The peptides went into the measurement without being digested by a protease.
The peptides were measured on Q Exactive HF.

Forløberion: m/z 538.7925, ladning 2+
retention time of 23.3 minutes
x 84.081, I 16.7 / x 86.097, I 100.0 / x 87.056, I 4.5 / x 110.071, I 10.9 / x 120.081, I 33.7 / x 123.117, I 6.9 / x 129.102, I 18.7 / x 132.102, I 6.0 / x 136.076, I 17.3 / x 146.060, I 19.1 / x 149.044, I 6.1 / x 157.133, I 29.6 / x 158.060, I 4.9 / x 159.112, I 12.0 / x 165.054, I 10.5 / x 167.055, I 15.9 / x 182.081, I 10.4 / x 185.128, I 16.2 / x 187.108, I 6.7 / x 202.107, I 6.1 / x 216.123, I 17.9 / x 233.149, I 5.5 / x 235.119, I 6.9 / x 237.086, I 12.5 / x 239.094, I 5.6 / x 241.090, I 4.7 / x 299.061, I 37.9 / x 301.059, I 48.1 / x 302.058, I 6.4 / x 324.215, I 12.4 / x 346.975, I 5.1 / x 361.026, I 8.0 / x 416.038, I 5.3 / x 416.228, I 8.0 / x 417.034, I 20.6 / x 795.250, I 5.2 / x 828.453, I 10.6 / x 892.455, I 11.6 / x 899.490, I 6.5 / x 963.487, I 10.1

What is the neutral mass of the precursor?
1075.570 Da; that is (m/z − 1.00728) times 2.

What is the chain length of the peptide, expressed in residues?
Its length is 9 residues.

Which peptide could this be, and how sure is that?
LANERLM[Oxidation]TL
How sure: 0.99
Could also be: none found

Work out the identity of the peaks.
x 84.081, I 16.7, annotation none / x 86.097, I 100.0, annotation immonium L/I / x 87.056, I 4.5, annotation immonium N / x 110.071, I 10.9, annotation none / x 120.081, I 33.7, annotation none / x 123.117, I 6.9, annotation none / x 129.102, I 18.7, annotation none / x 132.102, I 6.0, annotation y1 / x 136.076, I 17.3, annotation none / x 146.060, I 19.1, annotation none / x 149.044, I 6.1, annotation none / x 157.133, I 29.6, annotation a2 / x 158.060, I 4.9, annotation none / x 159.112, I 12.0, annotation none / x 165.054, I 10.5, annotation none / x 167.055, I 15.9, annotation none / x 182.081, I 10.4, annotation none / x 185.128, I 16.2, annotation b2 / x 187.108, I 6.7, annotation none / x 202.107, I 6.1, annotation none / x 216.123, I 17.9, annotation none / x 233.149, I 5.5, annotation y2 / x 235.119, I 6.9, annotation none / x 237.086, I 12.5, annotation none / x 239.094, I 5.6, annotation none / x 241.090, I 4.7, annotation none / x 299.061, I 37.9, annotation none / x 301.059, I 48.1, annotation none / x 302.058, I 6.4, annotation none / x 324.215, I 12.4, annotation none / x 346.975, I 5.1, annotation none / x 361.026, I 8.0, annotation none / x 416.038, I 5.3, annotation none / x 416.228, I 8.0, annotation none / x 417.034, I 20.6, annotation none / x 795.250, I 5.2, annotation none / x 828.453, I 10.6, annotation y7-CH4SO / x 892.455, I 11.6, annotation y7 / x 899.490, I 6.5, annotation y8-CH4SO / x 963.487, I 10.1, annotation y8

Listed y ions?
y1, y2, y7 and y8.